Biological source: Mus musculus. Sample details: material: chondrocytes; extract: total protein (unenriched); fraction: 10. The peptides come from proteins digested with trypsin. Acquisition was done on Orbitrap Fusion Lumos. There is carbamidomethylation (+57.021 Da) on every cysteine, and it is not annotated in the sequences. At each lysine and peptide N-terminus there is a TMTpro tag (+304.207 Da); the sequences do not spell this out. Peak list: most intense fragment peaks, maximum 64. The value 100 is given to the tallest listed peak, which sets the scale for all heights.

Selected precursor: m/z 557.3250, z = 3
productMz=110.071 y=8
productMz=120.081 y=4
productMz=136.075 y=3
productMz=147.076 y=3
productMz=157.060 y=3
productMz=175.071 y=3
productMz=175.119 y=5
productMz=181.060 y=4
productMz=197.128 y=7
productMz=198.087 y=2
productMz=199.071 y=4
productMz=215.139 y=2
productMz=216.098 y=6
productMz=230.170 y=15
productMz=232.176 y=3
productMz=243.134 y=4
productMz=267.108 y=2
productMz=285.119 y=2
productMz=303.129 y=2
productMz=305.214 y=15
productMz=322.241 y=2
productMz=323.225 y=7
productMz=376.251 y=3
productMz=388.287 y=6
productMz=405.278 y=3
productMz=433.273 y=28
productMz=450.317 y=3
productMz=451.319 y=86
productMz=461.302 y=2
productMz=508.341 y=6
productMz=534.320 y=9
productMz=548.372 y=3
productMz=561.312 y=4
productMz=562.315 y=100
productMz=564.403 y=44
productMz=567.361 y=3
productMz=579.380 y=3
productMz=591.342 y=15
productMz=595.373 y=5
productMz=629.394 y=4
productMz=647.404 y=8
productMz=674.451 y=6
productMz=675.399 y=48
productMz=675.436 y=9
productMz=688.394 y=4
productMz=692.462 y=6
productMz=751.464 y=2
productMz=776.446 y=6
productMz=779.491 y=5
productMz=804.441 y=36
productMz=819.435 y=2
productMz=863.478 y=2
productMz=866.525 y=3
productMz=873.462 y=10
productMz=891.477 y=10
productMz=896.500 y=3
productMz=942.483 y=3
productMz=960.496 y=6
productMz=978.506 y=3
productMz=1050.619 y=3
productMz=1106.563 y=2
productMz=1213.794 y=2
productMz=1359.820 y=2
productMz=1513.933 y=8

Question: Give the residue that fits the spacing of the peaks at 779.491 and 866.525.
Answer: Spacing 87.034 -> serine (S), residue mass 87.032.

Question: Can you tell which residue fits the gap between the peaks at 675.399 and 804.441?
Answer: They sit 129.042 apart, and that matches glutamate (E) (residue mass 129.043).

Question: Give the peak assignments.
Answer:
451.319	y1+
564.403	y2+
692.462	y3+
779.491	y4+
866.525	y5+
433.273	b1+
562.315	b2+
675.399	b3+
804.441	b4+
891.477	b5+
978.506	b6+
1106.563	b7+
674.451	y3-H2O+
675.436	y3-NH3+
873.462	b5-H2O+
960.496	b6-H2O+
405.278	a1+
534.320	a2+
647.404	a3+
776.446	a4+
863.478	a5+
147.076	int. SS-CO
157.060	int. SS-H2O
175.071	int. SS
198.087	int. SQ-H2O
215.139	int. EL-CO
216.098	int. SQ
243.134	int. EL
285.119	int. SSQ-H2O
303.129	int. SSQ
305.214	tag ion

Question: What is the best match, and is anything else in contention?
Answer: QELESSQLK
How sure: almost certain, 99%
Could also be: -

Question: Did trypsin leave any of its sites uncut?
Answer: There are none.

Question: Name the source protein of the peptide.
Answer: Golgb1 protein (Golgb1, B2RWW2), residues 1361 to 1369.